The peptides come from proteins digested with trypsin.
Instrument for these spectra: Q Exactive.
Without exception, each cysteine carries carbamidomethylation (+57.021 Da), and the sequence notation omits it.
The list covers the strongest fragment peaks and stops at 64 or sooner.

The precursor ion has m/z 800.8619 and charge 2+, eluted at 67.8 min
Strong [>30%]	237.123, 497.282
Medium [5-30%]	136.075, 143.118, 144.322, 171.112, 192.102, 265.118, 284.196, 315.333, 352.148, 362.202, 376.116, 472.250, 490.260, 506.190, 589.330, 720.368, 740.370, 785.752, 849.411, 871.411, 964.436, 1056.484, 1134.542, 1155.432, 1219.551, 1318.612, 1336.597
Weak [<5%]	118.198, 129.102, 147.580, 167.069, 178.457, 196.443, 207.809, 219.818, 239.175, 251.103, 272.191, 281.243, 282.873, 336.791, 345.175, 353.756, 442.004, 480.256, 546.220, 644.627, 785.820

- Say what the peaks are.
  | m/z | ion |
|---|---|
| 362.202 | y3 |
| 490.260 | y4 |
| 589.330 | y5 |
| 720.368 | y6 |
| 849.411 | y7 |
| 964.436 | y8 |
| 1134.542 | y10 |
| 1336.597 | y12 |
| 265.118 | b2 |
| 352.148 | b3 |
| 129.102 | y1-H2O |
| 345.175 | y3-NH3 |
| 472.250 | y4-H2O |
| 506.190 | b5-H2O |
| 237.123 | a2 |
| 143.118 | internal GL-CO |
| 171.112 | internal GL |
| 251.103 | internal YS |
| 376.116 | internal DEM |
| 136.075 | Y immonium |

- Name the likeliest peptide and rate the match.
  TYSDGLDEMVQSQK
Est. probability: 0.99
Close rivals: none in contention

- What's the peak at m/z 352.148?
  The annotation at m/z 352.148 is b3, which stands for the first 3 residues (TYS), charge 1+.

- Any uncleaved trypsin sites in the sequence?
  No site was missed.